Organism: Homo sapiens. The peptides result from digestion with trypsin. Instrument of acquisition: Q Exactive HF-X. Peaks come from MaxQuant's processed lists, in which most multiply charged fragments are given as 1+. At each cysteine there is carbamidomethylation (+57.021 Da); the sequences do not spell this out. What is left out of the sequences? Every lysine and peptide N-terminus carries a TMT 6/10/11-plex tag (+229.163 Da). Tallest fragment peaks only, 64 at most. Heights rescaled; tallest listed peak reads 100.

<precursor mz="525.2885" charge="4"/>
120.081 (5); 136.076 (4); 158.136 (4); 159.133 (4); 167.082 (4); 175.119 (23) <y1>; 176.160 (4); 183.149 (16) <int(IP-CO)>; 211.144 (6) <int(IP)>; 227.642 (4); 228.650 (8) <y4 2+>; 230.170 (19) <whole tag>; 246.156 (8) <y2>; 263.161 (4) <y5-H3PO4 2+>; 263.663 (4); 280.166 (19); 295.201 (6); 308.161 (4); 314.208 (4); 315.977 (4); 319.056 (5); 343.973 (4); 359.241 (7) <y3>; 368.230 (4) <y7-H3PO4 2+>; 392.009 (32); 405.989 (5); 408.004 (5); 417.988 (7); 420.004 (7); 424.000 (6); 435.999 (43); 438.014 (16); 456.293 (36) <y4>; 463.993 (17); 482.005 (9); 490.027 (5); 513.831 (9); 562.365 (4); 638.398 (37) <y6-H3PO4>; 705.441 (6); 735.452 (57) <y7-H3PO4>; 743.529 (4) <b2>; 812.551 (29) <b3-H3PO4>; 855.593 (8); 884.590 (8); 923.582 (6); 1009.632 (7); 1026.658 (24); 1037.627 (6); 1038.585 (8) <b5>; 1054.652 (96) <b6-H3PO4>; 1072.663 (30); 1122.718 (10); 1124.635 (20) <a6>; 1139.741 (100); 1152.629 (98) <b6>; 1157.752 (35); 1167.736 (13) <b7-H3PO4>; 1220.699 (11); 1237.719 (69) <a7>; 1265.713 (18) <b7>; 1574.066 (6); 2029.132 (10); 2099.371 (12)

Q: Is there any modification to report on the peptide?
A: Yes, the peptide has phosphorylation on S3 and phosphorylation on S10.

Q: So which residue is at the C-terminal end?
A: Arginine, written R.

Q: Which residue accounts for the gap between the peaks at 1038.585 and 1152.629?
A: Here the gap is 114.044, a match for asparagine (N) with its residue mass of 114.043.

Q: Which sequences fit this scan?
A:
- RKS(ph)AGNIPLS(ph)PLAR (99%)

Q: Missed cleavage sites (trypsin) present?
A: 2, namely after R1 and K2.